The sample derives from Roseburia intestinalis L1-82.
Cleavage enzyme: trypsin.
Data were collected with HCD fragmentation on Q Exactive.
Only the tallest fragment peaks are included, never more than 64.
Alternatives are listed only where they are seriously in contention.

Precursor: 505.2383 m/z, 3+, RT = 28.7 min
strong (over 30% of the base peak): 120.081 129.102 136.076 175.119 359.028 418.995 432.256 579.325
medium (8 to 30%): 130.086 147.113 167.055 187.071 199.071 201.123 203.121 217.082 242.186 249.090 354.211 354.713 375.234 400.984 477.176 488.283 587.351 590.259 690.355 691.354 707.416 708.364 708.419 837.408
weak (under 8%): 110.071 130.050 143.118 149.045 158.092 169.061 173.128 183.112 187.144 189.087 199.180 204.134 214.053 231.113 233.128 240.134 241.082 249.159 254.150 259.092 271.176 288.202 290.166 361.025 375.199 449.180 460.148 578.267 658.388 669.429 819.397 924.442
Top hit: TM[+15.9949]NNLSEEFGSIR
Estimated confidence: secure, 99%
Formula: C62H100N18O24S
Explained intensity: 48%
Backbone bonds with an ion: 10 of 12
Protein's organism: Roseburia intestinalis
Measured neutral mass: 1512.693 Da
Order not fixed by the main ion series: T1-M2
Peak identities:
  120.081 F immonium
  158.092 y1-NH3
  173.128 internal LS-CO
  175.119 y1
  183.112 internal LS-H2O
  189.087 internal SE-CO
  199.071 internal SE-H2O
  201.123 internal LS
  217.082 internal SE
  241.082 internal EE-H2O
  249.090 b2
  259.092 internal EE
  271.176 y2-NH3
  288.202 y2
  290.166 y5²⁺
  375.234 y3
  432.256 y4
  449.180 a4
  460.148 b4-NH3
  477.176 b4
  579.325 y5
  590.259 b5
  690.355 y6-H2O
  708.364 y6
  819.397 y7-H2O
  837.408 y7
  924.442 y8